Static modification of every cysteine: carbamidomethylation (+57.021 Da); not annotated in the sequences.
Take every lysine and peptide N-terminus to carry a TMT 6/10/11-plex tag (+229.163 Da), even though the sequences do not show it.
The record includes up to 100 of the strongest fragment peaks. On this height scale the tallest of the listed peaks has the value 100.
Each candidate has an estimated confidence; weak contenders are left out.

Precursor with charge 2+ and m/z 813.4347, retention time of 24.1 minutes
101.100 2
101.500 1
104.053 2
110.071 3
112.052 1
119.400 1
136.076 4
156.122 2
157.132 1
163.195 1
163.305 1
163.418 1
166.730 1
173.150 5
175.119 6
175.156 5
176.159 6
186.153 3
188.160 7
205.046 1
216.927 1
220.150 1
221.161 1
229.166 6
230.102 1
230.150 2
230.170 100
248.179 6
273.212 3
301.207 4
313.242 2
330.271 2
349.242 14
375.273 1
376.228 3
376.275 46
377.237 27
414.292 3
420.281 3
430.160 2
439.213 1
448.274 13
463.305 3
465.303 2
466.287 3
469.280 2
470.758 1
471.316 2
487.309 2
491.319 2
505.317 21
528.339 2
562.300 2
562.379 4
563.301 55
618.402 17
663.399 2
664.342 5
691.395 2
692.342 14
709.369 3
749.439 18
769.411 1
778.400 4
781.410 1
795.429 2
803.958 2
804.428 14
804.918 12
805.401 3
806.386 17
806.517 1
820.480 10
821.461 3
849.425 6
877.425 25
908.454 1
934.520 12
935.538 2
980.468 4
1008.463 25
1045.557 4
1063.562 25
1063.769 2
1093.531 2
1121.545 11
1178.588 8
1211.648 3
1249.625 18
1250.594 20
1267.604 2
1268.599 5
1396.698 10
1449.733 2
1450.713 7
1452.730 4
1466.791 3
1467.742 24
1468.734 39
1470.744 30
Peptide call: FADENAMLEK (very high, 99%)
Mods: only the fixed ones; Molecular formula: C66[13C]8H118N14[15N]2O22S; Intensity explained: 66%; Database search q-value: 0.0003; Protein match: PrdX deacylase domain-containing protein 1 (PRORSD1P, A0A8V0YXW9); Species: Gallus gallus; Order not fixed by the main ion series: none
Assigned peaks:
immonium M 104.053
tag ion 230.170
a(1) 349.242
y(1) 376.275
b(1) 377.237
a(2) 420.281
b(2) 448.274
y(2)-H2O 487.309
y(2) 505.317
b(3) 563.301
y(3) 618.402
b(4) 692.342
y(4) 749.439
p-H2O²⁺ 804.428
p-NH3²⁺ 804.918
b(5) 806.386
y(5) 820.480
a(6) 849.425
b(6) 877.425
y(6) 934.520
a(7) 980.468
b(7) 1008.463
y(7)-H2O 1045.557
y(7) 1063.562
b(8) 1121.545
y(8) 1178.588
y(9) 1249.625
b(9) 1250.594

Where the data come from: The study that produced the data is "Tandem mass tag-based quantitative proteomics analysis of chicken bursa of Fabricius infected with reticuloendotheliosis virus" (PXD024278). The sample was taken from Gallus gallus. Sample details: strain: specific-pathogen-free chicken; material: bursa of Fabricius; fraction: 5. Digestion was done with trypsin. Instrument: Q Exactive Plus, HCD.